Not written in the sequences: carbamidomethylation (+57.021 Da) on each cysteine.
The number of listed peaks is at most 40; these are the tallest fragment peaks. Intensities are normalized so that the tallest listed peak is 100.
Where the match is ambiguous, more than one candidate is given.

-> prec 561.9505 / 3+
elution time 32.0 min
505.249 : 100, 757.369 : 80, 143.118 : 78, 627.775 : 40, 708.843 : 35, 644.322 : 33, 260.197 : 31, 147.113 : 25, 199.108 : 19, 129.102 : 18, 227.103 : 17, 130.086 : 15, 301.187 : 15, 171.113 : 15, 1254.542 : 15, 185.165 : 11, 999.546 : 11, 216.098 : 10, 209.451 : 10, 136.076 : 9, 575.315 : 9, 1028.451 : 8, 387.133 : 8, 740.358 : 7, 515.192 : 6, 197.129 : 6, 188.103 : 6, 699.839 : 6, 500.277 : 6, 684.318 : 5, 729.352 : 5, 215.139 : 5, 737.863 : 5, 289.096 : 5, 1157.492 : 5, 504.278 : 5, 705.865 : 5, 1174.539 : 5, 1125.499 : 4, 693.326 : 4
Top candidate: GLPECQPDRLEEIK
Probability: 0.90
Alternatives: none close
Chemical formula: C71H118N20O25S
Precursor mass error: -0.1 ppm
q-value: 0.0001
Organism: Synechocystis sp.
Precursor neutral mass: 1682.830 Da
Fragment ions: 147.113 y1+, 260.197 y2+, 999.546 y8+, 500.277 y8++, 644.322 y10++, 708.843 y11++, 757.369 y12++, 505.249 y12+++, 171.113 b2+, 129.102 y1-H2O+, 130.086 y1-NH3+, 699.839 y11-H2O++, 143.118 a2+, 199.108 internal PE-CO, 227.103 internal PE, 289.096 internal CQ, 387.133 internal PEC, 515.192 internal PECQ, 740.358 internal PDRLEE

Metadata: organism=Synechocystis sp. PCC 6803 substr. GT-I. Sample details: strain: PCC 6803 substrain GT-I; material: cells; medium: BG-11; setting: turbidostat photobioreactor, artificial day-night light regime, 7% CO2. The protease used was trypsin. Mass spectrometer: Q Exactive HF. Fragmentation method: HCD.